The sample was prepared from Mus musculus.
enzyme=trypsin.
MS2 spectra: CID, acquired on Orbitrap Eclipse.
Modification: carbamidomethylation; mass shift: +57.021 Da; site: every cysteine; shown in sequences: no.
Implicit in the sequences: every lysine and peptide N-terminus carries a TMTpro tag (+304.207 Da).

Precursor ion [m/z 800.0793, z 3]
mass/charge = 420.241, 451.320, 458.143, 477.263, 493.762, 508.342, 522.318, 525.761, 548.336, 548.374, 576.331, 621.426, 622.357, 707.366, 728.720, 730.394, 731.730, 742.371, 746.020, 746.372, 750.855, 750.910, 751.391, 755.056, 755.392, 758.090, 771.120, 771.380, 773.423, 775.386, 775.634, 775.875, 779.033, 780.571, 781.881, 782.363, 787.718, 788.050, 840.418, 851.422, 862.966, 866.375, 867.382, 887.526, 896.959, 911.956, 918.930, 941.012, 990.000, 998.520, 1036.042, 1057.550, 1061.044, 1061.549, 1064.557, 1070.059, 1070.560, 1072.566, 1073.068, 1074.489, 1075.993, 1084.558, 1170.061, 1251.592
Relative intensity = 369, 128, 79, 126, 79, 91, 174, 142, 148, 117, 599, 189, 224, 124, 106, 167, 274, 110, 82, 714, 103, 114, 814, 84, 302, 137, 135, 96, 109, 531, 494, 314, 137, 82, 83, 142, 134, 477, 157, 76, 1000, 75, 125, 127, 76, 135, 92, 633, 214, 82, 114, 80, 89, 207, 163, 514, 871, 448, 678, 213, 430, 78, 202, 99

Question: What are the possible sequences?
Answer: DGVPVS(ph)SEAERHELGK - confident, 98%

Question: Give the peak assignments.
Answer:
862.97 → y13-H3PO4²⁺
941.01 → y15-H3PO4²⁺
576.33 → b3
420.24 → b1
622.36 → y8²⁺
990.00 → y15²⁺
621.43 → y3
522.32 → y6²⁺
730.39 → y10²⁺
840.42 → b13-H3PO4²⁺
548.34 → a3
911.96 → y13²⁺
451.32 → y1
887.53 → y5
477.26 → b2
707.37 → b11-H3PO4²⁺
508.34 → y2
1057.55 → b8-H3PO4
896.96 → b14-H3PO4²⁺